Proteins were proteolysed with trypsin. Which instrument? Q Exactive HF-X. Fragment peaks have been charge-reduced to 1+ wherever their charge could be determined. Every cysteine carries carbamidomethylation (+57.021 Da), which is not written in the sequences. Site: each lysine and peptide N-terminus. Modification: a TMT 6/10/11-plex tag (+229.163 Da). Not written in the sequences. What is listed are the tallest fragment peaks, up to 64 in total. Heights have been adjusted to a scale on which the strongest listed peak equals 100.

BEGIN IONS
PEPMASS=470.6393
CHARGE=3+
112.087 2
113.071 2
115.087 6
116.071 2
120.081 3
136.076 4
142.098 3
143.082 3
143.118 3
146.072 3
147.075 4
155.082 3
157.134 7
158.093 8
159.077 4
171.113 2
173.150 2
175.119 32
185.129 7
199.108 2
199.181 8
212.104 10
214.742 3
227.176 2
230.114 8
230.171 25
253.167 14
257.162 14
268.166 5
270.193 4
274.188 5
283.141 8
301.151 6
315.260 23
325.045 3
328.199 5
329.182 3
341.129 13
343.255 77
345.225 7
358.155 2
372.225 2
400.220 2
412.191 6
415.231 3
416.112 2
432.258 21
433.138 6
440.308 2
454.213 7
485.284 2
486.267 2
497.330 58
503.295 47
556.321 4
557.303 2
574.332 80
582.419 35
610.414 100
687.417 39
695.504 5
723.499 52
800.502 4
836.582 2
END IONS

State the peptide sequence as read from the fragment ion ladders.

The precursor is at m/z 470.6393, its charge is 3+, and its neutral mass is 1408.896 Da.

The y series is read from the C-terminus and starts from water plus a proton (19.018):
y1 175.119: +156.101 = R
y2 274.188: +99.069 = V
y3 345.225: +71.037 = A
y4 432.258: +87.033 = S
y5 503.295: +71.037 = A
y6 574.332: +71.037 = A
y7 687.417: +113.085 = L/I
y8 800.502: +113.085 = L/I
Subtracting the last y ion from MH+: 609.40 = an unassigned stretch

Reading from the N-terminal end, the b series starts at a proton (1.007):
b1 343.255: +342.248 = L/I with the terminal +229.16
b2 440.308: +97.053 = P
b3 497.330: +57.022 = G
b4 610.414: +113.084 = L/I
b5 723.499: +113.085 = L/I
b6 836.582: +113.083 = L/I

This spectrum was matched to IPGIIIAASAVR, which has a computed mass of 1408.897 Da. Note that the steps do not separate L from I.

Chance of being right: 99%
Ions assigned: immonium R-NH3 (112.087) | AA-CO internal (115.087) | AA internal (143.082) | GI-CO internal (143.118) | PG internal (155.082) | IA-CO internal (157.134) | y1-NH3 (158.093) | AS internal (159.077) | GI internal (171.113) | y1 (175.119) | IA internal (185.129) | II-CO internal (199.181) | AAS-H2O internal (212.104) | II internal (227.176) | AAS internal (230.114) | cleaved tag (230.171) | y2-NH3 (257.162) | PGI internal (268.166) | y2 (274.188) | AASA internal (301.151) | a1 (315.260) | y3-NH3 (328.199) | ASAV internal (329.182) | b1 (343.255) | y3 (345.225) | y4-NH3 (415.231) | y4 (432.258) | b2 (440.308) | y5-H2O (485.284) | y5-NH3 (486.267) | b3 (497.330) | y5 (503.295) | y6-H2O (556.321) | y6-NH3 (557.303) | y6 (574.332) | a4 (582.419) | b4 (610.414) | y7 (687.417) | a5 (695.504) | b5 (723.499) | y8 (800.502) | b6 (836.582)